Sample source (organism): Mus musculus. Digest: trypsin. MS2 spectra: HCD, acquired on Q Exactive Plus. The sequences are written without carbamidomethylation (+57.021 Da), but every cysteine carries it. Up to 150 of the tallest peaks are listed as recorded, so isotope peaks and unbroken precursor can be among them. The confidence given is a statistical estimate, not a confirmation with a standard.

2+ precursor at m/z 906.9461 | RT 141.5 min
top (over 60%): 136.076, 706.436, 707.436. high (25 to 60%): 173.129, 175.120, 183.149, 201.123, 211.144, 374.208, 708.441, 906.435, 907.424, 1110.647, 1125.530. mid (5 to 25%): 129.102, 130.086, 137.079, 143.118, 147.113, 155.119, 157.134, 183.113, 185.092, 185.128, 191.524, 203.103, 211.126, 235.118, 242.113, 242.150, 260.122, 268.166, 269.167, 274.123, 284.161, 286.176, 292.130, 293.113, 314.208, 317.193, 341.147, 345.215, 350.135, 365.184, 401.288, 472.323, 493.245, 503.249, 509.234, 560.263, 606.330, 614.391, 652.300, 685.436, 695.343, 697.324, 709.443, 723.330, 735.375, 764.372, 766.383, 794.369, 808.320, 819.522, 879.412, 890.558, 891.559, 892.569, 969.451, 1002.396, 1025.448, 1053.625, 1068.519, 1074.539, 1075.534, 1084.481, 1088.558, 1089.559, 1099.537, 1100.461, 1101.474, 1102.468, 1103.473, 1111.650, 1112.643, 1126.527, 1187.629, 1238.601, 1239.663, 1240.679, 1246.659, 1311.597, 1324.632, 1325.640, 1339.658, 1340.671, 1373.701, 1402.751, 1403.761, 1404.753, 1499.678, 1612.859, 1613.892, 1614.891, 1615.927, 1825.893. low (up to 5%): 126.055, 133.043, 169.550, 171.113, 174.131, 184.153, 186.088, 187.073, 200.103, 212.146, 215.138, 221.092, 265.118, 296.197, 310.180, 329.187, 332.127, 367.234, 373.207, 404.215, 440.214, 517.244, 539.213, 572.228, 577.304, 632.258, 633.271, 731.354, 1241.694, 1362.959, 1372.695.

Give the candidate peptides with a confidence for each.
- TVLCTLGGFEELQSMK	very high

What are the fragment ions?
y1+ 147.113
y3+ 365.184
y4+ 493.245
y5+ 606.330
y6+ 735.375
y9+ 1068.519
y10+ 1125.530
y11+ 1238.601
y12+ 1339.658
y13+ 1499.678
b2+ 201.123
b3+ 314.208
y1-H2O+ 129.102
y1-NH3+ 130.086
b2-H2O+ 183.113
b3-H2O+ 296.197
a2+ 173.129
imm(C(cam)) 133.043
a2+ M+1 174.131
y10+ M+1 1126.527
y12+ M+1 1340.671